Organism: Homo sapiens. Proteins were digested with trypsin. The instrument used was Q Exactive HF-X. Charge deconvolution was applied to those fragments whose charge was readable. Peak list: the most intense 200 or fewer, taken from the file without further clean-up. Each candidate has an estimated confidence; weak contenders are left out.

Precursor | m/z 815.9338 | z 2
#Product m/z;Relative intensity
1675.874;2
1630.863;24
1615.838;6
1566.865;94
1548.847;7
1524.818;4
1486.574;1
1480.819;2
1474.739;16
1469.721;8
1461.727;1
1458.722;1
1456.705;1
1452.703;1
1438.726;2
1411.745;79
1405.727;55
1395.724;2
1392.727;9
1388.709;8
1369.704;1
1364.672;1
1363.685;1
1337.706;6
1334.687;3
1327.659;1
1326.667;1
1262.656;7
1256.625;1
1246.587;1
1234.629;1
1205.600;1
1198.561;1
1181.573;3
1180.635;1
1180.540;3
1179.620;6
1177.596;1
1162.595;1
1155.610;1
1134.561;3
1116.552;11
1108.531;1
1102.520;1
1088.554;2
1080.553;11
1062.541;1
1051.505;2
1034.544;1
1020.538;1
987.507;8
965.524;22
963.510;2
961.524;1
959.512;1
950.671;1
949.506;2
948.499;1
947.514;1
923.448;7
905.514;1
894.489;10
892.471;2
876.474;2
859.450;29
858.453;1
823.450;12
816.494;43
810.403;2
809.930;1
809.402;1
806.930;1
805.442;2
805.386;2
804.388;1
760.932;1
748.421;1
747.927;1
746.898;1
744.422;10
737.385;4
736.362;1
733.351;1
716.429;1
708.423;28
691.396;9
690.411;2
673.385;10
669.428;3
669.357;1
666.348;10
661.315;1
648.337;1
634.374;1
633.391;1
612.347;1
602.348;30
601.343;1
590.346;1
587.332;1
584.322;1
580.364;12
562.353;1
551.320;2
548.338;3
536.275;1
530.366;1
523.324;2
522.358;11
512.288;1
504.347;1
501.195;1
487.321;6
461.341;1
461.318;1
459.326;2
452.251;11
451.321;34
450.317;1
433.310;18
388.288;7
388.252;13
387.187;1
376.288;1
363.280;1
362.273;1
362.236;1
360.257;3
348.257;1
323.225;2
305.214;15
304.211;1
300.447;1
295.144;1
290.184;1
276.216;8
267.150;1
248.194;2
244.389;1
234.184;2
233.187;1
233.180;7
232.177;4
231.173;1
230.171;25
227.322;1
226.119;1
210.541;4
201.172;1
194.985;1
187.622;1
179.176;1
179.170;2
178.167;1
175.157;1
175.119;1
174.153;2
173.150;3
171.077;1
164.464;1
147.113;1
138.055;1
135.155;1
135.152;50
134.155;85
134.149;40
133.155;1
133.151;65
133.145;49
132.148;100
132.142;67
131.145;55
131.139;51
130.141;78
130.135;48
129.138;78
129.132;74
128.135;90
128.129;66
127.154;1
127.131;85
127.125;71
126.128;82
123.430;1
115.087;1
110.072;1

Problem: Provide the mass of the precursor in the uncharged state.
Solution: The calculation (m/z − 1.00728) × 2 returns 1629.853 Da.

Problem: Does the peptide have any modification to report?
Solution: Yes. Reportable: a TMTpro tag on the N-terminus, oxidation on M1 and a TMTpro tag on K9.

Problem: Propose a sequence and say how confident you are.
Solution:
#1 (+304.21)-M(+15.99)VDAADQEK(+304.21) [very strong]

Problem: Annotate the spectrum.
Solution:
reporter ion 126.128
reporter ion 127.125
reporter ion 127.131
reporter ion 128.129
reporter ion 128.135
reporter ion 129.132
reporter ion 129.138
reporter ion 130.135
reporter ion 130.141
reporter ion 131.139
reporter ion 131.145
reporter ion 132.142
reporter ion 132.148
reporter ion 133.145
reporter ion 133.151
reporter ion 133.155
reporter ion 134.149
reporter ion 134.155
reporter ion 135.152
reporter ion 135.155
whole tag 305.214
y1-H2O 433.310
y1 451.321
b1 452.251
b2-CH4SO 487.321
a2 523.324
b2 551.320
y2-H2O 562.353
y2 580.364
b3-CH4SO 602.348
b3-H2O 648.337
b3 666.348
b4-CH4SO 673.385
y3-H2O 690.411
y3-NH3 691.396
y3 708.423
b4 737.385
b5-CH4SO 744.422
y4-H2O 805.442
precursor-H2O^2 806.930
y4 823.450
b6-CH4SO 859.450
y5-H2O 876.474
y5 894.489
b6 923.448
y6-H2O 947.514
y6-NH3 948.499
y6 965.524
b7-CH4SO 987.507
b7 1051.505
y7-H2O 1062.541
y7 1080.553
b8-CH4SO 1116.552
y8-NH3 1162.595
y8 1179.620
b8 1180.540
precursor 1630.863

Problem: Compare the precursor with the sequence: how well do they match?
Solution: The m/z calculates to 815.9337, so the error is +0.1 ppm.

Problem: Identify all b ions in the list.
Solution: b1, b2, b3, b4, b6, b7 and b8.

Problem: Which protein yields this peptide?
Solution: ADP-ribosylation factor-like protein 8A (ARL8A, Q96BM9), residues 95 to 103.

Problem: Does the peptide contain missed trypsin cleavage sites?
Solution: There are none.